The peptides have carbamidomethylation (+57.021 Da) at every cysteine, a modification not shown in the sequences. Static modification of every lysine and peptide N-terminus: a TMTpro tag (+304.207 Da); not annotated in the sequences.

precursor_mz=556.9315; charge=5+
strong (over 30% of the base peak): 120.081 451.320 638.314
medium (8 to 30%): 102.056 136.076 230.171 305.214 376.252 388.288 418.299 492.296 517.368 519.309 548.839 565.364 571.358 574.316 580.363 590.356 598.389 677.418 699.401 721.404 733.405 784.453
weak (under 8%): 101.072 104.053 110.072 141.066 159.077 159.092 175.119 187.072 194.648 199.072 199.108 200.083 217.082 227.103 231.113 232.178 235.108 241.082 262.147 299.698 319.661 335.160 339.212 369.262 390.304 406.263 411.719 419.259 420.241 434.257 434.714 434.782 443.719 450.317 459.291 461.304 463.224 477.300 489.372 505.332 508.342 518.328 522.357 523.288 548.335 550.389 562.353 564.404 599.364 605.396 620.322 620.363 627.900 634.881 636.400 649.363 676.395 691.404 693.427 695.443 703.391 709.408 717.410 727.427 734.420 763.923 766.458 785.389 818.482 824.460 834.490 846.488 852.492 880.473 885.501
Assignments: 102.056 = imm. E | 104.053 = imm. M | 305.214 = cleaved tag | 369.262 = b1^2 | 434.782 = b2^2 | 451.320 = y1 | 492.296 = b3^2 | 548.839 = b4^2 | 562.353 = y2-H2O | 571.358 = y4^2 | 580.363 = y2 | 590.356 = b5-H2O^2 | 599.364 = b5^2 | 627.900 = y5^2 | 634.881 = b6^2 | 699.401 = b7^2 | 709.408 = y3 | 763.923 = b8^2
Best hit: KMDLTAEELKEEK, 0.99
Modifications: only the fixed ones
Mass error: +2.3 ppm
Intensity explained: 31%
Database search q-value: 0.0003
Probable co-eluting peptide: AM[+15.9949]DFTGEFK [z=3] - 523.288 = b2 | 598.389 = y2 | 638.314 = b3 | 727.427 = y3 | 784.453 = y4 | 885.501 = y5

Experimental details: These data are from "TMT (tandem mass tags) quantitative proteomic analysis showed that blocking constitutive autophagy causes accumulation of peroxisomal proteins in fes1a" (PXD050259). Derived from Arabidopsis thaliana. Experimental condition: material: seedlings; medium: MS solid medium. Protease for the digest: trypsin. Instrument: Q Exactive HF (fragmentation by HCD).